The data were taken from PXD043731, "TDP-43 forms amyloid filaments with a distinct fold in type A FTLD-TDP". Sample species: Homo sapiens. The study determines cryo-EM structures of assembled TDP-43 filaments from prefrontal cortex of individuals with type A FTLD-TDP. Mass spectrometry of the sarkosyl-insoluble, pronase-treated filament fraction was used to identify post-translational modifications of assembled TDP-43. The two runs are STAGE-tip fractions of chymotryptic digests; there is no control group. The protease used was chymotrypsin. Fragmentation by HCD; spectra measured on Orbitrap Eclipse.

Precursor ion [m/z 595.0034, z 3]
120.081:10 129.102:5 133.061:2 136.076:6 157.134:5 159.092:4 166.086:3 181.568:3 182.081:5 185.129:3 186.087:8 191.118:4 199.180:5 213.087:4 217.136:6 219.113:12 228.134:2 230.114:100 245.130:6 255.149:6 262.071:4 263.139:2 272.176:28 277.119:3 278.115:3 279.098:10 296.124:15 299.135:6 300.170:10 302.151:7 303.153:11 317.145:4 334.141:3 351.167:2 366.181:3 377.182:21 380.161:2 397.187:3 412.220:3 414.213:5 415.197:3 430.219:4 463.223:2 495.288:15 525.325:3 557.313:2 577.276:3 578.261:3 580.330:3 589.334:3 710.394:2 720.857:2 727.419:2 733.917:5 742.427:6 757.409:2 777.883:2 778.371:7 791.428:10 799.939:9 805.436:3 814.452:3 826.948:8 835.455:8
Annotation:
imm(F) 120.081
a2 157.134
b2 185.129
y13³⁺ 495.288
y4 525.325
parent-NH3³⁺ 589.334
y6-NH3 710.394
y6 727.419
y13-NH3²⁺ 733.917
y13²⁺ 742.427
y14-NH3²⁺ 791.428
y14²⁺ 799.939
y15-NH3²⁺ 826.948
y15²⁺ 835.455
Match: LADGSVRFPITTPRPR (confidence 90%)
Bonds covered: 5 of 15 | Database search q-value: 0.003 | Cleavage: one end was not made by the enzyme